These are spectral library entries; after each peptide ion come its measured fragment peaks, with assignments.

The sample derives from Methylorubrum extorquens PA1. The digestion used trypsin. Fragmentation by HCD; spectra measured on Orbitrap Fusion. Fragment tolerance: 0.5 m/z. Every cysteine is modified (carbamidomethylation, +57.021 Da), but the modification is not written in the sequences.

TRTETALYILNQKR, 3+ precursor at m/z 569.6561
```
115.25/14
127.21/21
129.23/27
136.08/58 <Y immonium>
157.04/15
175.14/51 <y_1>
176.14/14
199.22/15
203.07/29
204.04/14
227.20/16
273.14/16
313.16/15
316.13/23
319.15/18
329.55/26
375.81/15
386.22/23
431.27/14 <y_3>
458.02/14
460.27/14
468.08/31 <y_7²⁺>
469.13/18
480.83/16
492.02/15
516.86/24
524.14/16
545.27/69 <y_4>
548.97/15
552.42/14
560.35/24
563.23/21
564.14/20
578.90/20
590.42/15
592.43/26
593.51/15
632.73/14
642.46/18
658.45/89 <y_5>
659.52/20 <y_5 13C>
660.54/48
679.48/14
688.26/100
689.11/54
707.20/29
708.26/33
709.40/24
749.58/16
750.62/16
771.50/37 <y_6>
772.64/19 <y_6 13C>
773.47/73 <b_7>
774.46/19 <b_7 13C>
820.51/24
821.41/27
822.59/28
878.49/14
908.56/15
934.60/33 <y_7>
935.61/20 <y_7 13C>
936.51/61 <b_8>
937.51/30 <b_8 13C>
1049.71/20 <b_9>
```
Probability correct: 99%

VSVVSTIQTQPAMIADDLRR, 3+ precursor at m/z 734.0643
```
159.02/4 <a_2>
175.05/7 <y_1>
187.03/15 <b_2>
268.19/30 <b_3-H2O>
269.23/10
286.19/13 <b_3>
287.17/5
355.05/4
356.17/5
357.26/8 <a_4>
438.23/14
444.26/9 <y_3>
499.65/5
504.42/6
524.31/4
536.88/8
539.89/4
551.46/5
559.31/10 <y_4>
560.42/6
569.11/6
571.82/11
579.44/9 <y_10²⁺>
595.29/4
621.85/4
643.68/6 <y_11²⁺>
661.27/6
663.21/9
663.93/5
668.02/8
684.61/4
694.28/19 <y_12²⁺>
703.89/6
713.79/6
722.31/4
725.60/27
726.36/7
728.41/10
740.40/9
749.56/26
753.41/5
758.15/37 <y_13²⁺>
759.09/8
767.03/6
796.64/6
802.48/16
814.76/47 <y_14²⁺>
832.38/7
852.28/21
865.39/35 <y_15²⁺>
866.26/10
890.82/22
891.56/9
899.72/11
908.84/100 <y_16²⁺>
909.60/18
910.36/5
949.54/5
952.26/16
958.55/51
976.84/7
1000.52/5
1007.87/13 <y_18²⁺>
1051.56/6
```
Probability correct: 99%

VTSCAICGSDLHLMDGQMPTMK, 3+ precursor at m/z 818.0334
```
120.23/12
128.15/23
136.13/18
138.17/11
173.08/37 <a_2>
183.16/22 <b_2-H2O>
201.15/19 <b_2>
228.08/17
231.96/12
261.04/11
270.15/15 <b_3-H2O>
278.21/12 <y_2>
301.07/13
319.12/34
402.09/14
420.21/14 <a_4>
432.23/18
476.40/40 <y_4>
477.27/11 <y_4 13C>
501.12/12
507.66/13
524.40/15
532.82/21
607.34/13 <y_5>
608.11/11
632.32/11 <b_6>
642.62/13
644.53/22
645.34/11
670.48/11
702.27/12
717.63/16
721.55/14
746.44/16
766.63/22
784.58/16
792.43/28 <y_7 or b_7>
800.87/45
806.82/14
809.36/45
810.05/24
831.04/31 <y_15²⁺ or b_15²⁺>
865.06/13
902.58/23
903.64/11
907.34/22 <y_8>
911.28/100 <y_16²⁺>
912.04/24
967.78/56 <y_17²⁺>
968.59/26
996.45/11
1003.28/26 <y_18²⁺>
1004.31/21
1038.36/29 <y_9>
1039.54/11 <y_9 13C>
1077.64/11
1082.99/14 <y_19²⁺>
1126.90/23 <y_20²⁺>
1127.59/30
1151.59/22 <y_10>
1152.55/16 <y_10 13C>
1288.68/14 <y_11>
1289.66/17
1314.91/15
```
Probability correct: 99%

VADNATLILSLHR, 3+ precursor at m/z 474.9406
```
129.18/11
143.08/71 <a_2>
156.92/11
171.13/29 <b_2>
173.09/13
175.16/34 <y_1>
187.26/22
219.22/12
230.07/29
256.70/17 <y_4²⁺>
286.10/10
294.99/16
301.09/32
304.29/13
312.12/13 <y_2>
313.33/20
328.19/11
341.26/10
358.15/13
359.21/11
367.26/14
372.14/14
383.95/24
384.94/24
386.12/16
390.21/16
392.88/11
402.22/9
419.23/11
425.33/14 <y_3>
426.50/14 <y_7²⁺>
432.43/19
434.71/15
436.21/10
439.39/10
440.66/10
452.20/15
455.33/13
456.74/14
466.36/57
471.38/13 <b_5>
478.77/10
480.26/16
495.23/22
497.41/13
503.45/15
512.28/93 <y_4>
513.33/29 <y_4 13C>
561.34/17
625.48/100 <y_5>
626.39/29 <y_5 13C>
639.21/10
646.35/12
662.79/19 <y_12²⁺>
685.49/12 <b_7>
696.16/9
738.54/91 <y_6>
739.53/33 <y_6 13C>
835.25/11
836.42/11
851.70/32 <y_7>
852.58/24
863.78/10
952.69/40 <y_8>
```
Probability correct: 99%

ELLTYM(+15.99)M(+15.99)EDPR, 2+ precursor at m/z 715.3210
```
172.14/9
175.28/7 <y_1>
215.24/42 <a_2>
217.06/17
228.18/9
243.13/33 <b_2>
245.25/10
272.08/100 <y_2>
341.18/7
346.12/6
360.02/14
369.30/6 <y_3-H2O>
421.06/8
426.21/11
438.35/9
439.24/11 <b_4-H2O>
457.15/13 <b_4>
466.30/7
471.49/8
486.30/7
487.17/8 <y_7²⁺>
514.85/9
522.24/7
529.11/11
530.23/10
539.21/12
540.29/6
569.96/7
580.10/12
582.17/9
588.38/8
589.70/9
591.44/8
594.23/7 <y_9²⁺>
597.29/8
602.45/8 <b_5-H2O>
614.29/7
629.09/9
632.31/7
638.34/7
646.45/7
650.66/8
655.58/7
671.83/6
674.06/7
697.47/24
743.32/8
746.59/7
748.14/8
810.47/11 <y_6>
821.84/8
825.04/6
831.00/8
845.63/9
872.08/7
891.58/6
896.44/7 <b_7-H2O>
910.31/7
942.59/16
943.64/9
973.35/14 <y_7>
1010.44/15
1074.57/13 <y_8>
1128.18/8
```
Probability correct: 99%